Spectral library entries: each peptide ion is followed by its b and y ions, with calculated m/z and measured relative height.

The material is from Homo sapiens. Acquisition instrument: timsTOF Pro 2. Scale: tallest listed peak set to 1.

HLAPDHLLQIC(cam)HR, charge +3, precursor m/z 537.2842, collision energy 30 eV
> Masse 251.150 Int. 0.56 = b2
> Masse 312.178 Int. 0.83 = y2
> Masse 322.187 Int. 0.22 = b3
> Masse 392.709 Int. 0.64 = b7^2+
> Masse 449.251 Int. 0.35 = b8^2+
> Masse 472.209 Int. 0.82 = y3
> Masse 513.280 Int. 0.43 = b9^2+
> Masse 534.267 Int. 0.88 = b5
> Masse 538.793 Int. 0.43 = y8^2+
> Masse 585.293 Int. 0.30 = y4
> Masse 596.306 Int. 0.35 = y9^2+
> Masse 644.833 Int. 0.61 = y10^2+
> Masse 671.326 Int. 0.50 = b6
> Masse 680.351 Int. 0.31 = y11^2+
> Masse 713.351 Int. 1.00 = y5
> Masse 736.893 Int. 0.47 = y12^2+
> Masse 784.410 Int. 0.46 = b7
> Masse 826.435 Int. 0.65 = y6
> Masse 897.494 Int. 0.33 = b8
> Masse 939.519 Int. 0.37 = y7
> Masse 1076.578 Int. 0.23 = y8
> Masse 1191.605 Int. 0.23 = y9

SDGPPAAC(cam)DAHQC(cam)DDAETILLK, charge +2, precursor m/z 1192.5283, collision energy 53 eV
> Masse 373.281 Int. 0.91 = y3
> Masse 587.413 Int. 0.77 = y5
> Masse 596.267 Int. 0.07 = b7
> Masse 787.492 Int. 0.45 = y7
> Masse 871.325 Int. 0.53 = b9
> Masse 902.519 Int. 0.89 = y8
> Masse 1305.635 Int. 1.00 = y11
> Masse 1513.732 Int. 0.44 = y13

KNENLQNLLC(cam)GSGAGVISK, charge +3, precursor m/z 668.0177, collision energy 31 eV
> Masse 347.229 Int. 0.40 = y3
> Masse 421.212 Int. 0.49 = b7^2+
> Masse 468.234 Int. 0.73 = y10^2+
> Masse 477.754 Int. 0.54 = b8^2+
> Masse 486.231 Int. 0.35 = b4
> Masse 503.319 Int. 0.38 = y5
> Masse 524.776 Int. 0.26 = y11^2+
> Masse 574.356 Int. 0.40 = y6
> Masse 581.318 Int. 0.67 = y12^2+
> Masse 599.315 Int. 0.39 = b5
> Masse 614.311 Int. 1.00 = b10^2+
> Masse 631.377 Int. 0.38 = y7
> Masse 702.369 Int. 0.50 = y14^2+
> Masse 718.409 Int. 0.42 = y8
> Masse 727.373 Int. 0.46 = b6
> Masse 775.431 Int. 0.45 = y9
> Masse 841.416 Int. 0.91 = b7
> Masse 935.461 Int. 0.62 = y10
> Masse 937.475 Int. 0.37 = y18^2+
> Masse 954.500 Int. 0.63 = b8
> Masse 1048.546 Int. 0.24 = y11
> Masse 1067.584 Int. 0.29 = b9

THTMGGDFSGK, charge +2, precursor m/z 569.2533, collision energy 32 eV
> Masse 239.114 Int. 0.80 = b2
> Masse 340.162 Int. 1.00 = b3
> Masse 438.235 Int. 0.69 = y4
> Masse 471.202 Int. 0.46 = b4
> Masse 528.224 Int. 0.27 = b5
> Masse 585.245 Int. 0.21 = b6
> Masse 610.283 Int. 0.72 = y6
> Masse 667.305 Int. 0.48 = y7
> Masse 700.272 Int. 0.56 = b7
> Masse 798.345 Int. 0.66 = y8
> Masse 847.340 Int. 0.34 = b8
> Masse 899.393 Int. 0.47 = y9

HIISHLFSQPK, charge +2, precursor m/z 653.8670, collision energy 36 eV
> Masse 244.166 Int. 0.38 = y2
> Masse 372.224 Int. 0.20 = y3
> Masse 451.266 Int. 0.39 = b4
> Masse 588.325 Int. 0.57 = b5
> Masse 606.325 Int. 0.27 = y5
> Masse 719.409 Int. 0.37 = y6
> Masse 856.468 Int. 1.00 = y7
> Masse 943.500 Int. 0.29 = y8
> Masse 1056.584 Int. 0.30 = y9

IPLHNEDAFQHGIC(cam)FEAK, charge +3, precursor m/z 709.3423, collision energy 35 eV
> Masse 347.193 Int. 0.47 = y3
> Masse 410.203 Int. 0.95 = b7^2+
> Masse 461.287 Int. 0.64 = b4
> Masse 481.232 Int. 0.59 = y8^2+
> Masse 545.261 Int. 0.52 = y9^2+
> Masse 651.815 Int. 0.56 = b11^2+
> Masse 654.292 Int. 0.37 = y5
> Masse 654.314 Int. 0.52 = y11^2+
> Masse 680.326 Int. 0.67 = b12^2+
> Masse 736.868 Int. 0.72 = b13^2+
> Masse 767.376 Int. 0.55 = y6
> Masse 819.400 Int. 0.60 = b7
> Masse 824.397 Int. 0.64 = y7
> Masse 833.370 Int. 0.57 = y14^2+
> Masse 890.417 Int. 0.66 = b15^2+
> Masse 890.437 Int. 0.57 = b8
> Masse 901.899 Int. 0.86 = y15^2+
> Masse 954.939 Int. 0.40 = b16^2+
> Masse 958.441 Int. 0.57 = y16^2+
> Masse 961.456 Int. 0.87 = y8
> Masse 990.457 Int. 1.00 = b17^2+
> Masse 1006.968 Int. 0.88 = y17^2+
> Masse 1037.505 Int. 0.36 = b9
> Masse 1089.515 Int. 0.29 = y9
> Masse 1165.564 Int. 0.14 = b10
> Masse 1236.583 Int. 0.24 = y10

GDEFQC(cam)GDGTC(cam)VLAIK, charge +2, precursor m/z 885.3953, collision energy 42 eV
> Masse 302.098 Int. 0.64 = b3
> Masse 444.318 Int. 0.38 = y4
> Masse 449.167 Int. 1.00 = b4
> Masse 543.386 Int. 0.43 = y5
> Masse 577.225 Int. 0.35 = b5
> Masse 737.256 Int. 0.29 = b6
> Masse 861.486 Int. 0.35 = y8
> Masse 976.513 Int. 0.44 = y9
> Masse 1033.535 Int. 0.87 = y10
> Masse 1193.565 Int. 0.49 = y11
> Masse 1321.624 Int. 0.10 = y12